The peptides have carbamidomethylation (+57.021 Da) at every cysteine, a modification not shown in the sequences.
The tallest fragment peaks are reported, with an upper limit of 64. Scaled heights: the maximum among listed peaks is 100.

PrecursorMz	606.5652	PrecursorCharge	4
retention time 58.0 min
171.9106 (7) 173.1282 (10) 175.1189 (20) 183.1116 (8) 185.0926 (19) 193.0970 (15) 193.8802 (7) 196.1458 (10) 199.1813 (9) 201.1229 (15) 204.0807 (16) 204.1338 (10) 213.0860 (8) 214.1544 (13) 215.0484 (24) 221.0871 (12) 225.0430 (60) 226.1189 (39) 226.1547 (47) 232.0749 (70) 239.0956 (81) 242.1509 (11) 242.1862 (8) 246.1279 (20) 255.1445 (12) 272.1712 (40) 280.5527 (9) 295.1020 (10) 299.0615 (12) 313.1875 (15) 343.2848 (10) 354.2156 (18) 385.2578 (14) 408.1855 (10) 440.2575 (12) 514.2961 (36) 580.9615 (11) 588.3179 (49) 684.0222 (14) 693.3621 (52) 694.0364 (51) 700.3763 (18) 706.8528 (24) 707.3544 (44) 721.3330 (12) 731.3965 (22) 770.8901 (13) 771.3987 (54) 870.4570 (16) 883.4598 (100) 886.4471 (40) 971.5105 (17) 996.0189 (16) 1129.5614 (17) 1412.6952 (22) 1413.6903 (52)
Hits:
* ACISPKPQKPWDKDAWEIPR as its M+1 isotope (90%)
Mods: only the fixed ones | Monoisotopic mass: 2421.2263 Da | Neutral mass: 2422.232 Da (M+1 peak) | Order taken from the database: A1-C2, P5-K6, P7-Q8, P10-W11, D12-K13, D14-A15
Annotation: y1 (175.1189), a2 (204.0807), b2 (232.0749), y2-NH3 (255.1445), y2 (272.1712), internal SPK (313.1875), internal KPQ (354.2156), y3 (385.2578), y4 (514.2961), y17+++ (693.3621), y5 (700.3763), y11++ (706.8528), y11++ 13C (707.3544), y12++ (770.8901), y12++ 13C (771.3987), y14++ (883.4598), y7 (886.4471), y16++ (996.0189), y9 (1129.5614), y11 (1412.6952), y11 13C (1413.6903)

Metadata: The analysed material came from Homo sapiens. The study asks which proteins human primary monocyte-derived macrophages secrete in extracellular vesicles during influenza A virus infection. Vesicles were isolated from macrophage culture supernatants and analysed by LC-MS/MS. Experimental condition: material: extracellular vesicles from monocyte-derived macrophages. enzyme=trypsin. Peptides were fragmented with HCD.